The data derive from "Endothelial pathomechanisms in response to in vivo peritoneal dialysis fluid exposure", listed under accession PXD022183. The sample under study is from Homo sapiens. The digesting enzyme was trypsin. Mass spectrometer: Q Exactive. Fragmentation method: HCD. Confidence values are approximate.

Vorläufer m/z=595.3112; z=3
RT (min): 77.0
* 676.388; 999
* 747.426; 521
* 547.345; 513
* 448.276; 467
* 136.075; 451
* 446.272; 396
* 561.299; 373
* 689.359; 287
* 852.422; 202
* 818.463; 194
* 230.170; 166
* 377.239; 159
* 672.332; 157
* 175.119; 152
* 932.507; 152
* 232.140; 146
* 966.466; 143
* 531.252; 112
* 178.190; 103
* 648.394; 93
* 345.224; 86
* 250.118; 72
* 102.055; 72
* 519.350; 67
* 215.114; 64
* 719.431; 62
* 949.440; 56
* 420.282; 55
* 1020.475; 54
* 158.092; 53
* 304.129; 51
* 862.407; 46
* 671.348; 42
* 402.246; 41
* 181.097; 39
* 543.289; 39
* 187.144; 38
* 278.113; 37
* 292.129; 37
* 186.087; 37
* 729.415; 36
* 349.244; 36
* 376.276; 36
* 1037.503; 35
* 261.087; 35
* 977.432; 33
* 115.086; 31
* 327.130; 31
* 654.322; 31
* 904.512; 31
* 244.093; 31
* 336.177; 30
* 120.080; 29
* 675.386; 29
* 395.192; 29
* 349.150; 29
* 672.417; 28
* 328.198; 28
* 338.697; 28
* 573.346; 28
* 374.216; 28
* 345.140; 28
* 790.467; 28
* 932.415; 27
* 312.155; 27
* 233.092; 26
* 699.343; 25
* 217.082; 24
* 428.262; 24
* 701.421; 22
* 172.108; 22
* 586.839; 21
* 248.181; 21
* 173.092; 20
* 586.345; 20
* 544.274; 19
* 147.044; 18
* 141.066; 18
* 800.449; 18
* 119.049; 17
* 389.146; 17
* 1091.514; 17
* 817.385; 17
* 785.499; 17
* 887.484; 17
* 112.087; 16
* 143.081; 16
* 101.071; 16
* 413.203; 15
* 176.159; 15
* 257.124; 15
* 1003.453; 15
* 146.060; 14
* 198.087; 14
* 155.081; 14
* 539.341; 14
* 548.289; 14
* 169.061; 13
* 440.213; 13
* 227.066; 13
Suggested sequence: [TMT6plex]-FAVEAANYQDTIGR
Match confidence: almost certain
PTMs: a TMT 6/10/11-plex tag on the N-terminus
Calculated monoisotopic mass: 1782.9104 Da
Mass error: +0.8 ppm
Bonds covered: 13 of 13
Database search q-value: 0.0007
Protein match: Vimentin (VIM, P08670)
Residues the ladder does not order: none
Peaks accounted for:
| m/z | ion |
|---|---|
| 175.119 | y1 |
| 232.140 | y2 |
| 345.224 | y3 |
| 446.272 | y4 |
| 561.299 | y5 |
| 689.359 | y6 |
| 852.422 | y7 |
| 966.466 | y8 |
| 1037.503 | y9 |
| 377.239 | b1 |
| 448.276 | b2 |
| 547.345 | b3 |
| 676.388 | b4 |
| 747.426 | b5 |
| 818.463 | b6 |
| 932.507 | b7 |
| 158.092 | y1-NH3 |
| 215.114 | y2-NH3 |
| 328.198 | y3-NH3 |
| 428.262 | y4-H2O |
| 543.289 | y5-H2O |
| 544.274 | y5-NH3 |
| 671.348 | y6-H2O |
| 672.332 | y6-NH3 |
| 336.177 | y6-H2O²⁺ |
| 949.440 | y8-NH3 |
| 1020.475 | y9-NH3 |
| 1091.514 | y10-NH3 |
| 729.415 | b5-H2O |
| 800.449 | b6-H2O |
| 349.244 | a1 |
| 420.282 | a2 |
| 519.350 | a3 |
| 648.394 | a4 |
| 719.431 | a5 |
| 790.467 | a6 |
| 904.512 | a7 |
| 115.086 | internal AA-CO |
| 143.081 | internal AA |
| 186.087 | internal AN |
| 217.082 | internal DT |
| 244.093 | internal QD |
| 250.118 | internal NY-CO |
| 257.124 | internal AAN |
| 278.113 | internal NY |
| 292.129 | internal YQ |
| 327.130 | internal QDT-H2O |
| 345.140 | internal QDT |
| 349.150 | internal ANY |
| 101.071 | imm(Q) |
| 102.055 | imm(E) |
| 112.087 | imm(R-NH3) |
| 120.080 | imm(F) |
| 136.075 | imm(Y) |
| 230.170 | tag ion |